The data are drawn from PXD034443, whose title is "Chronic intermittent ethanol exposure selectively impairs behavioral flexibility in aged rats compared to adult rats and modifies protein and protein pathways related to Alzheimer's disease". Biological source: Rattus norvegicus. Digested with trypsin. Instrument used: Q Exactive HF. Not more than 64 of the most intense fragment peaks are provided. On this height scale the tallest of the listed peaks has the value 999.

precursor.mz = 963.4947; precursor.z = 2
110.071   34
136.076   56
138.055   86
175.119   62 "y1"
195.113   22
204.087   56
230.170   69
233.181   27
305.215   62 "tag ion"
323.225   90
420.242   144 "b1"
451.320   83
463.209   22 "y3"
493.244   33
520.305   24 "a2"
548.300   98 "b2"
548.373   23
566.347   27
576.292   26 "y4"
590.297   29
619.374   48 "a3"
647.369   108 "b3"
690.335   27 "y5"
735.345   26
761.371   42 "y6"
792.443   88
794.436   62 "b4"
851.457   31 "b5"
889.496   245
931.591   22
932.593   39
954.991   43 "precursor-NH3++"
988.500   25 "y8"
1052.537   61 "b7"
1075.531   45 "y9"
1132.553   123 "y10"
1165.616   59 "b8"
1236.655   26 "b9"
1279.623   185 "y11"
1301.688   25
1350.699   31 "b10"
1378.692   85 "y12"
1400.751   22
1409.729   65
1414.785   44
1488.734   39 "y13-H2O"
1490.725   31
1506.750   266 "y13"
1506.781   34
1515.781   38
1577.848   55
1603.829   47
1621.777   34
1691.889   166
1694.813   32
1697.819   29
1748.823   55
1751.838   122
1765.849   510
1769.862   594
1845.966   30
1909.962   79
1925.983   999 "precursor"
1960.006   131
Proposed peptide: (+304.21)-DQVFGSNLANLC(+57.02)QR
Est. probability: 99%
Close rivals: -
Formula: C75[13C]7H133N23[15N]2O26S; Mass error: -0.1 ppm; Explained intensity: 46%; Backbone bonds with an ion: 12 of 13; Protein's organism: Rattus norvegicus